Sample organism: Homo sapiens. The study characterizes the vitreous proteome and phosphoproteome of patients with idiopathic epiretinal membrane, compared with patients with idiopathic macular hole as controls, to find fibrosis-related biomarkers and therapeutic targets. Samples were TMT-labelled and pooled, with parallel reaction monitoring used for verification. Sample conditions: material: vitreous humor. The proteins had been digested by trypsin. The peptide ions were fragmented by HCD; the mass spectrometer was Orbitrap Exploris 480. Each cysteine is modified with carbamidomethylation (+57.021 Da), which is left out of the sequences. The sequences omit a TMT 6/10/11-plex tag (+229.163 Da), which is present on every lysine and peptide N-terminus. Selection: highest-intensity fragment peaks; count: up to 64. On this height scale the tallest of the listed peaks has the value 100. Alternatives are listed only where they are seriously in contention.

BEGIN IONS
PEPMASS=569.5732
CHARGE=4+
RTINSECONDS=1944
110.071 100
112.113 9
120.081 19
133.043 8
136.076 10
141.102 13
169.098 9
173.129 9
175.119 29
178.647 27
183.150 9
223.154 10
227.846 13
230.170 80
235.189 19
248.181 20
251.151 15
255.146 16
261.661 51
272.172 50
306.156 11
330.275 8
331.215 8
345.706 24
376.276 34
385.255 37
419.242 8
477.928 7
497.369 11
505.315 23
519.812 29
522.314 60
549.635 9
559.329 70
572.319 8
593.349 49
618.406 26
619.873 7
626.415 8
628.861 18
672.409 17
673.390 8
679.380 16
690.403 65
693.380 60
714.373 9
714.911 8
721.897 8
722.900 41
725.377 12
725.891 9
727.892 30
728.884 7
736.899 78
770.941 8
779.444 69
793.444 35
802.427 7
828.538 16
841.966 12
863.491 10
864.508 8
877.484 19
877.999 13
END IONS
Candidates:
1) TLDISNNRLESLPAHLPR | 99%
Chemical formula: C96[13C]4H168N29[15N]O30
Calculated mass: 2274.2647 Da
Explained intensity: 64%
Backbone bonds with an ion: 13 of 17
From protein: Oligodendrocyte-myelin glycoprotein (OMG, P23515)
Protein positions: 82-99
Protein's organism: Homo sapiens
Neutral mass: 2274.264 Da
Peak labels:
- 175.119: y_1
- 272.172: y_2
- 385.255: y_3
- 522.314: y_4
- 261.661: y_4++
- 593.349: y_5
- 690.403: y_6
- 345.706: y_6++
- 331.215: b_1
- 559.329: b_3
- 672.409: b_4
- 572.319: b_8++
- 628.861: b_9++
- 693.380: b_10++
- 736.899: b_11++
- 793.444: b_12++
- 841.966: b_13++
- 877.484: b_14++
- 255.146: y_2-NH3
- 727.892: b_11-H2O++
- 141.102: int. PA-CO
- 169.098: int. PA
- 223.154: int. HL-CO
- 251.151: int. HL
- 306.156: int. PAH
- 419.242: int. LPAH
- 110.071: immonium H
- 230.170: tag ion